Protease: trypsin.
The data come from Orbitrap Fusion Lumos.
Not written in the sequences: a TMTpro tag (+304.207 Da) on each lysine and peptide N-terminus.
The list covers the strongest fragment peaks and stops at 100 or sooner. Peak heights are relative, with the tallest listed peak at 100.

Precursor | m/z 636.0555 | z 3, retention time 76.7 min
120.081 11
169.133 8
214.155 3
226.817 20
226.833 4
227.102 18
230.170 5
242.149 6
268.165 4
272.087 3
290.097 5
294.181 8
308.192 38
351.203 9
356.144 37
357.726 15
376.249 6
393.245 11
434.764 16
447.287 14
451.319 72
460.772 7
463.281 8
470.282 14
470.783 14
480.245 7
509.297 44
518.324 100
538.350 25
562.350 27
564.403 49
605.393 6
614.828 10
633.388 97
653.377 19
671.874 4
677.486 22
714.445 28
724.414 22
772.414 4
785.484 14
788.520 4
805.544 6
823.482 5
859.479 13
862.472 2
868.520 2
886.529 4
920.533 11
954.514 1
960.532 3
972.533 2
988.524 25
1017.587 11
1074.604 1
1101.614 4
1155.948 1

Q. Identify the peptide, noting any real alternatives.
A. GTVAPEELQLIK
ID confidence: 99%

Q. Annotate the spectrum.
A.
y1: 451.319
y2: 564.403
y3: 677.486
y4: 805.544
b2: 463.281
b3: 562.350
b4: 633.388
b6: 859.479
b7: 988.524
b8: 1101.614
y4-NH3: 788.520
a4: 605.393
a7: 960.532
internal-VAP: 268.165
internal-PEE: 356.144

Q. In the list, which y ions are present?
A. y1, y2, y3 and y4.

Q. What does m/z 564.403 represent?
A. The signal at m/z 564.403 is annotated y2: the last 2 residues (IK), charge 1+.

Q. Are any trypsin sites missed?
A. No, none.

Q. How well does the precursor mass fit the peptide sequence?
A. By calculation the m/z is 636.0550, which means an error of +0.8 ppm.